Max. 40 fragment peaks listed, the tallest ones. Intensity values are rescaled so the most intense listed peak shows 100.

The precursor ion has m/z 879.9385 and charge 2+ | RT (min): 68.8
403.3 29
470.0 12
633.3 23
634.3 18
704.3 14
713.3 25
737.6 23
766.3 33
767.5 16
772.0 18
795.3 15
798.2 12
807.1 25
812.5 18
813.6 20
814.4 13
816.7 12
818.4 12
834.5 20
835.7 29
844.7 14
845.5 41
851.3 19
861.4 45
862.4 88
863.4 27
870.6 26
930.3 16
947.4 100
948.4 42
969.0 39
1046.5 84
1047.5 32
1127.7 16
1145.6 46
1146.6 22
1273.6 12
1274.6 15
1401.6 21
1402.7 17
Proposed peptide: AGASAQQVVDQATEAGQK [0.99]
Mods: none | Theoretical neutral mass: 1757.8544 Da | Cleavages seen: 9 of 17 | From protein: Adiposis regulatory factor (ADIRF, A0A8C0R9M3) | Taxon: Canis lupus | Observed mass: 1757.862 Da | Residues the ladder does not order: G2-A5, D10-Q11, T13-E14, A15-K18
Peak identities:
403.3 → y4
633.3 → y6
704.3 → y7
947.4 → y9
1046.5 → y10
1145.6 → y11
1273.6 → y12
1401.6 → y13
844.7 → y17^2
713.3 → b8
812.5 → b9
930.3 → y9-NH3
795.3 → b9-NH3
948.4 → y9 isotope
1047.5 → y10 isotope
1146.6 → y11 isotope
1402.7 → y13 isotope

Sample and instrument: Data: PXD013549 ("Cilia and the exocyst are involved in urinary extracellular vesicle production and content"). Material from Canis lupus familiaris was analysed. Sample conditions: strain: MDCK; material: extracellular vesicles from conditioned medium; medium: MEM with 5% exosome-depleted FBS; extract: ultracentrifugation pellet, tryptic digest. The protease used was trypsin. Spectra were acquired on LTQ Orbitrap Elite. Expect fragment mass errors of up to 0.5 m/z.